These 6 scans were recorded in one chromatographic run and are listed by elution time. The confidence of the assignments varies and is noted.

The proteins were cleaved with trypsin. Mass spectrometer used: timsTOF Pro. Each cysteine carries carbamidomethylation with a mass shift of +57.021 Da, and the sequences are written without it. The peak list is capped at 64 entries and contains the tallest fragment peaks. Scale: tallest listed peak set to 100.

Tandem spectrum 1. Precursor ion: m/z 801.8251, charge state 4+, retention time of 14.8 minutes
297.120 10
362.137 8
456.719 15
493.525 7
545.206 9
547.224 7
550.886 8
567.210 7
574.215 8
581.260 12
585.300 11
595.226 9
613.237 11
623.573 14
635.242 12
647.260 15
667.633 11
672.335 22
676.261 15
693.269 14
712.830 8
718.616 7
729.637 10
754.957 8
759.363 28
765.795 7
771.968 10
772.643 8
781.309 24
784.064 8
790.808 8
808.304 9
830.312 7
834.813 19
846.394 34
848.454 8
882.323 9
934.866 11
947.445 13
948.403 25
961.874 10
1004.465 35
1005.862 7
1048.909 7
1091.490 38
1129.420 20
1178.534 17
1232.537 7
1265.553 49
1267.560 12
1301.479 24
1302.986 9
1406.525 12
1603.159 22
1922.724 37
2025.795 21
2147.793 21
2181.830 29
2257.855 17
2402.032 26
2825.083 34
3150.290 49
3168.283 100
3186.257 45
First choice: SHSSSSSHSSSSSSSSSSNSASSSGTSSSFGFSK
Confidence: 90%
Alternative assignments: none in contention
Calculated monoisotopic mass: 3203.2995 Da
Bond coverage: 12 of 33
Protein match: Fibroin 2B (A0A8K1SRF9)
Peak labels:
297.120 10 ?
362.137 8 ?
456.719 15 ?
493.525 7 ?
545.206 9 ?
547.224 7 ?
550.886 8 ?
567.210 7 ?
574.215 8 ?
581.260 12 y12-NH3^2
585.300 11 y5
595.226 9 ?
613.237 11 ?
623.573 14 b20^3
635.242 12 ?
647.260 15 b21^3
667.633 11 ?
672.335 22 y6
676.261 15 b22^3
693.269 14 ?
712.830 8 ?
718.616 7 ?
729.637 10 ?
754.957 8 ?
759.363 28 y7
765.795 7 ?
771.968 10 ?
772.643 8 ?
781.309 24 ?
784.064 8 ?
790.808 8 b17^2
808.304 9 ?
830.312 7 ?
834.813 19 ?
846.394 34 y8
848.454 8 ?
882.323 9 b19-H2O^2
934.866 11 b20^2
947.445 13 y9
948.403 25 ?
961.874 10 b21-NH3^2
1004.465 35 y10
1005.862 7 ?
1048.909 7 b23-NH3^2
1091.490 38 y11
1129.420 20 b25^2
1178.534 17 y12
1232.537 7 ?
1265.553 49 y13
1267.560 12 ?
1301.479 24 b14-H2O
1302.986 9 ?
1406.525 12 b15
1603.159 22 ?
1922.724 37 b21-NH3
2025.795 21 ?
2147.793 21 ?
2181.830 29 ?
2257.855 17 b25
2402.032 26 ?
2825.083 34 ?
3150.290 49 ?
3168.283 100 ?
3186.257 45 ?

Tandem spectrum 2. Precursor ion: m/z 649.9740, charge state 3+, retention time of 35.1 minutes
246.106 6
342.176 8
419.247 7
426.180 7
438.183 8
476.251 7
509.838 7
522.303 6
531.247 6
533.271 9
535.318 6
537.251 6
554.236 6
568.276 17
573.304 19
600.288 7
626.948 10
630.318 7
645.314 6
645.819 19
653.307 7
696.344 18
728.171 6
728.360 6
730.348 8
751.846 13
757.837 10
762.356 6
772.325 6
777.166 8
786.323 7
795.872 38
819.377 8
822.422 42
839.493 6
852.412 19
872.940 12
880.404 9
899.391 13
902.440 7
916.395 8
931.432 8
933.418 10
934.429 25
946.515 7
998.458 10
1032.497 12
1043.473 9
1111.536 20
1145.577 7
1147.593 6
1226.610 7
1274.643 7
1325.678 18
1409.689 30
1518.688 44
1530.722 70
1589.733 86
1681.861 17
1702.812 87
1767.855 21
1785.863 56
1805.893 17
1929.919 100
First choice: QSLGHGQHGSGSGQSPSPSR
Confidence: 40%
Alternative assignments: none in contention
Peak labels:
246.106 6 ?
342.176 8 y3-NH3
419.247 7 ?
426.180 7 ?
438.183 8 ?
476.251 7 ?
509.838 7 ?
522.303 6 ?
531.247 6 ?
533.271 9 ?
535.318 6 ?
537.251 6 ?
554.236 6 ?
568.276 17 ?
573.304 19 ?
600.288 7 ?
626.948 10 ?
630.318 7 y6
645.314 6 ?
645.819 19 ?
653.307 7 ?
696.344 18 ?
728.171 6 ?
728.360 6 ?
730.348 8 ?
751.846 13 b16^2
757.837 10 ?
762.356 6 ?
772.325 6 ?
777.166 8 ?
786.323 7 ?
795.872 38 ?
819.377 8 ?
822.422 42 ?
839.493 6 ?
852.412 19 ?
872.940 12 ?
880.404 9 ?
899.391 13 ?
902.440 7 b9
916.395 8 ?
931.432 8 ?
933.418 10 ?
934.429 25 ?
946.515 7 ?
998.458 10 ?
1032.497 12 ?
1043.473 9 ?
1111.536 20 ?
1145.577 7 ?
1147.593 6 ?
1226.610 7 ?
1274.643 7 ?
1325.678 18 ?
1409.689 30 ?
1518.688 44 ?
1530.722 70 ?
1589.733 86 b17
1681.861 17 ?
1702.812 87 ?
1767.855 21 ?
1785.863 56 ?
1805.893 17 ?
1929.919 100 ?

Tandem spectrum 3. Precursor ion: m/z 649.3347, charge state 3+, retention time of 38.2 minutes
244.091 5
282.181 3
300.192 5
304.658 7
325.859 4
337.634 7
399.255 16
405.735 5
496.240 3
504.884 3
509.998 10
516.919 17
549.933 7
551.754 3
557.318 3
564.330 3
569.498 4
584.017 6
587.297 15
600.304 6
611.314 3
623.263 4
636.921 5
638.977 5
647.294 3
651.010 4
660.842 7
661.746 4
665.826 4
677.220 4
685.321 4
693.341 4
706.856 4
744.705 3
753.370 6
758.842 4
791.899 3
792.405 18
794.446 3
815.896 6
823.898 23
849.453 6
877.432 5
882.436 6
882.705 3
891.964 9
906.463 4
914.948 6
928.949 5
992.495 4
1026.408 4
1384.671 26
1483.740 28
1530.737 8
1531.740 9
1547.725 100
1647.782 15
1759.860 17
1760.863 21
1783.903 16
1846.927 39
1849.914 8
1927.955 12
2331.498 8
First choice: VSLVYGQM(ox)NEPPGNRLR
Confidence: 90%
Alternative assignments: none in contention
Calculated monoisotopic mass: 1944.9840 Da
Bond coverage: 6 of 16
Peak labels:
244.091 5 int. NE
282.181 3 b3-H2O
300.192 5 b3
304.658 7 ?
325.859 4 ?
337.634 7 ?
399.255 16 b4
405.735 5 ?
496.240 3 ?
504.884 3 ?
509.998 10 ?
516.919 17 ?
549.933 7 ?
551.754 3 ?
557.318 3 ?
564.330 3 ?
569.498 4 ?
584.017 6 ?
587.297 15 y15^3
600.304 6 y10^2
611.314 3 ?
623.263 4 ?
636.921 5 ?
638.977 5 ?
647.294 3 ?
651.010 4 ?
660.842 7 ?
661.746 4 ?
665.826 4 ?
677.220 4 ?
685.321 4 ?
693.341 4 ?
706.856 4 ?
744.705 3 ?
753.370 6 ?
758.842 4 ?
791.899 3 y14-CH4SO^2
792.405 18 ?
794.446 3 ?
815.896 6 ?
823.898 23 y14^2
849.453 6 ?
877.432 5 b16-H2O^2
882.436 6 ?
882.705 3 ?
891.964 9 ?
906.463 4 ?
914.948 6 y16-H2O^2
928.949 5 ?
992.495 4 ?
1026.408 4 ?
1384.671 26 y12
1483.740 28 y13-CH4SO
1530.737 8 y13-NH3
1531.740 9 y13-NH3 13C
1547.725 100 y13
1647.782 15 ?
1759.860 17 y15
1760.863 21 y15 13C
1783.903 16 ?
1846.927 39 y16
1849.914 8 ?
1927.955 12 ?
2331.498 8 ?

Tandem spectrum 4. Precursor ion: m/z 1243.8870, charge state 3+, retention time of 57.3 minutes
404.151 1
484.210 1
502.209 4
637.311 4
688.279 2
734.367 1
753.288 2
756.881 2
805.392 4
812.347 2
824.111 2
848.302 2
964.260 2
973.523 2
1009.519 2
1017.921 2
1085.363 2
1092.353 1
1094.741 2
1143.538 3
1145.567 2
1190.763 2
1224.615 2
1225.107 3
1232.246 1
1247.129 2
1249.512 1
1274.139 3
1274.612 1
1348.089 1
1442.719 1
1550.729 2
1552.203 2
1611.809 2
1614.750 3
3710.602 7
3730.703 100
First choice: DDATVEGCDGYVASTTAAPAPAPAPAPAPM(ox)PAAMTDKK
Confidence: 30%
Alternative assignments: DDATVEGCDGYVASTTAAPAPAPAPAPAPMPAAM(ox)TDKK (confidence 25%)
Too few site-determining ions to place the modification firmly.
Peak labels (best match):
404.151 1 ?
484.210 1 b5-H2O
502.209 4 b5
637.311 4 y12^2
688.279 2 b7
734.367 1 ?
753.288 2 ?
756.881 2 y15^2
805.392 4 y16^2
812.347 2 ?
824.111 2 ?
848.302 2 b8
964.260 2 ?
973.523 2 ?
1009.519 2 ?
1017.921 2 ?
1085.363 2 ?
1092.353 1 ?
1094.741 2 ?
1143.538 3 y35^3
1145.567 2 y24^2
1190.763 2 ?
1224.615 2 y26^2
1225.107 3 y26^2 13C
1232.246 1 ?
1247.129 2 ?
1249.512 1 ?
1274.139 3 y27^2
1274.612 1 ?
1348.089 1 ?
1442.719 1 ?
1550.729 2 ?
1552.203 2 ?
1611.809 2 ?
1614.750 3 y33^2
3710.602 7 ?
3730.703 100 ?

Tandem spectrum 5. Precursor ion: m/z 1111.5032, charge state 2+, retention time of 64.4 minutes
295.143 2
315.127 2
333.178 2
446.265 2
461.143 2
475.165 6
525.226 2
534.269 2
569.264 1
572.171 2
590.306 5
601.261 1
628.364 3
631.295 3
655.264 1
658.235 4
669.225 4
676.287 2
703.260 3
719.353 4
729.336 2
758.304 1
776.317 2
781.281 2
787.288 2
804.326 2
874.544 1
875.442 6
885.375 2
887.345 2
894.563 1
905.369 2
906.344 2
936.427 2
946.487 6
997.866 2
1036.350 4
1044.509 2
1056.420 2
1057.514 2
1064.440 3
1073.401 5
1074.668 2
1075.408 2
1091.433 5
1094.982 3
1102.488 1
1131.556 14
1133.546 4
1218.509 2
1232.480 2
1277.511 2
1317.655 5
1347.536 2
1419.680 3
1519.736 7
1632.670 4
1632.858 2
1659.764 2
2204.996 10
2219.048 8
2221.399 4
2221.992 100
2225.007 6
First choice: CGGAEDITTWGQAGVEGSLADK
Confidence: 99%
Alternative assignments: none in contention
Calculated monoisotopic mass: 2220.9957 Da
Bond coverage: 11 of 21
Peak labels:
295.143 2 ?
315.127 2 int. GGAE
333.178 2 y3
446.265 2 y4
461.143 2 ?
475.165 6 b5
525.226 2 ?
534.269 2 ?
569.264 1 ?
572.171 2 b6-H2O
590.306 5 y6
601.261 1 ?
628.364 3 ?
631.295 3 ?
655.264 1 ?
658.235 4 ?
669.225 4 ?
676.287 2 ?
703.260 3 b7
719.353 4 y7
729.336 2 ?
758.304 1 ?
776.317 2 ?
781.281 2 ?
787.288 2 ?
804.326 2 b8
874.544 1 ?
875.442 6 y9
885.375 2 ?
887.345 2 b9-H2O
894.563 1 ?
905.369 2 b9
906.344 2 ?
936.427 2 ?
946.487 6 y10
997.866 2 ?
1036.350 4 ?
1044.509 2 ?
1056.420 2 ?
1057.514 2 y11-NH3
1064.440 3 ?
1073.401 5 ?
1074.668 2 ?
1075.408 2 ?
1091.433 5 b10
1094.982 3 ?
1102.488 1 p-H2O^2
1131.556 14 y12
1133.546 4 ?
1218.509 2 ?
1232.480 2 ?
1277.511 2 ?
1317.655 5 y13
1347.536 2 ?
1419.680 3 ?
1519.736 7 y15
1632.670 4 b16
1632.858 2 ?
1659.764 2 ?
2204.996 10 ?
2219.048 8 ?
2221.399 4 ?
2221.992 100 p
2225.007 6 ?

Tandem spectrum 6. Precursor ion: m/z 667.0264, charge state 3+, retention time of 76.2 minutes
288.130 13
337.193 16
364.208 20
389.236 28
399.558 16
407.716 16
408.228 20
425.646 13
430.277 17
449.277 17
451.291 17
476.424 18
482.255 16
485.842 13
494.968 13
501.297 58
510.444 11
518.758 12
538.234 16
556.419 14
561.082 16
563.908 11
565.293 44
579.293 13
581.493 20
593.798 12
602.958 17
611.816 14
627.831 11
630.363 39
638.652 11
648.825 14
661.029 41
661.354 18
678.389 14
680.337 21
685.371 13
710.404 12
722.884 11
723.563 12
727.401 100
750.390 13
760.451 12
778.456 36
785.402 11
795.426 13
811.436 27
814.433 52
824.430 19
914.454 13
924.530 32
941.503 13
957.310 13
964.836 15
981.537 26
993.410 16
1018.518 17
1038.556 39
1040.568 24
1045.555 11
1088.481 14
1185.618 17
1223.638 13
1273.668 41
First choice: IGAVHSIVFGGFSPEALAAR
Confidence: 90%
Alternative assignments: none in contention
Calculated monoisotopic mass: 1998.0687 Da
Bond coverage: 9 of 19
Peak labels:
288.130 13 ?
337.193 16 ?
364.208 20 y7^2
389.236 28 b8^2
399.558 16 ?
407.716 16 ?
408.228 20 ?
425.646 13 ?
430.277 17 y4
449.277 17 ?
451.291 17 ?
476.424 18 ?
482.255 16 ?
485.842 13 ?
494.968 13 ?
501.297 58 ?
510.444 11 ?
518.758 12 ?
538.234 16 ?
556.419 14 ?
561.082 16 ?
563.908 11 ?
565.293 44 ?
579.293 13 ?
581.493 20 ?
593.798 12 ?
602.958 17 ?
611.816 14 y12^2
627.831 11 b13-H2O^2
630.363 39 y6
638.652 11 ?
648.825 14 ?
661.029 41 p-H2O^3
661.354 18 y13^2
678.389 14 b7
680.337 21 ?
685.371 13 b14^2
710.404 12 ?
722.884 11 ?
723.563 12 ?
727.401 100 y7
750.390 13 ?
760.451 12 ?
778.456 36 ?
785.402 11 b16^2
795.426 13 ?
811.436 27 ?
814.433 52 y8
824.430 19 ?
914.454 13 ?
924.530 32 b9
941.503 13 ?
957.310 13 ?
964.836 15 ?
981.537 26 b10
993.410 16 ?
1018.518 17 y10
1038.556 39 b11
1040.568 24 ?
1045.555 11 ?
1088.481 14 ?
1185.618 17 b12
1223.638 13 ?
1273.668 41 ?